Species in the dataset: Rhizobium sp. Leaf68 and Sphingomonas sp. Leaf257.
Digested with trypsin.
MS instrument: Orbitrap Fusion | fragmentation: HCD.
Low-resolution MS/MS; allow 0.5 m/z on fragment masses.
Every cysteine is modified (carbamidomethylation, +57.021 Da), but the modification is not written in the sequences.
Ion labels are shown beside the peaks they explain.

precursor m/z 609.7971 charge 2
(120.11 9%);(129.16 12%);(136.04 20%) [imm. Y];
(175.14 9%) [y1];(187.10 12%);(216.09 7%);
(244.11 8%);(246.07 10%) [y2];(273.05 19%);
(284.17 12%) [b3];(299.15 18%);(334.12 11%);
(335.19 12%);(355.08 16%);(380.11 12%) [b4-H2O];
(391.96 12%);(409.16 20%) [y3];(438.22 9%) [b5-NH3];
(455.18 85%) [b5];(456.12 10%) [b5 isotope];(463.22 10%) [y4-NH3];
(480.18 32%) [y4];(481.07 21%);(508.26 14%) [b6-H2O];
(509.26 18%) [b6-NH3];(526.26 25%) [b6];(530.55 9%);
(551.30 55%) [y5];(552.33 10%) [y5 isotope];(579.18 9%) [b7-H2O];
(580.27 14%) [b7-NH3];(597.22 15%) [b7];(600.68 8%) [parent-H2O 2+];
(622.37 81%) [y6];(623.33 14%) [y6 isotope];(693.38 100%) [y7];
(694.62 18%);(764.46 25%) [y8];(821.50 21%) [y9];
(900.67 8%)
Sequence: [-17.0265]-QATNGAAAAAYAR (0.99)
PTMs: cyclisation to pyroglutamate on the N-terminus; Molecular formula: C51H79N17O18; Calculated mass: 1217.5789 Da; Explained intensity: 77%; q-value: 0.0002; Observed mass: 1217.580 Da